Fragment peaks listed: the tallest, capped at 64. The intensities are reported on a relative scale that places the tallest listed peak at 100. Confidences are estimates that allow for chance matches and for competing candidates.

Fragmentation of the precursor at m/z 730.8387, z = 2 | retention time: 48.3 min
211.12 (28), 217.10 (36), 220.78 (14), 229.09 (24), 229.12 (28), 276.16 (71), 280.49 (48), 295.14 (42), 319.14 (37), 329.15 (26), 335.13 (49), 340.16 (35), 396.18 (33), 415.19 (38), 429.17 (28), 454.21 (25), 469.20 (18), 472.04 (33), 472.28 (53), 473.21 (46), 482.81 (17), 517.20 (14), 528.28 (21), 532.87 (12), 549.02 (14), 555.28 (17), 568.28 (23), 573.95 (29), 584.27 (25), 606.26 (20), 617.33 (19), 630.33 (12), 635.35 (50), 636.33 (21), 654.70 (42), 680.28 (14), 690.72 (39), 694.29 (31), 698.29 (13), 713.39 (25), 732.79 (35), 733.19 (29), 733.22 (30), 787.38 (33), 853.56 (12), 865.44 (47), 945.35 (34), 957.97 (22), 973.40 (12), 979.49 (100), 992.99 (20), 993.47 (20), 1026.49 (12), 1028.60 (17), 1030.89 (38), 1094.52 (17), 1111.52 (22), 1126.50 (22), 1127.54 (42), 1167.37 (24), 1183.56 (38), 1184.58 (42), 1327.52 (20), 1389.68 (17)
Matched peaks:
276.16: y2
335.13: b4
472.28: y4
617.33: y5-H2O
635.35: y5
865.44: y7
979.49: y8
1183.56: y10
First choice: GGYGFNTEYPVEK (firm, 99%)
Modified residues: none
Molecular formula: C67H93N15O22
Mass error: +0.6 ppm
Cleavages seen: 7 of 12
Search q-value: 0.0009
Neutral mass: 1459.663 Da

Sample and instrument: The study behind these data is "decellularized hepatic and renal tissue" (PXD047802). Species of origin: Mus musculus. The sample was digested using trypsin. Acquisition instrument: impact II.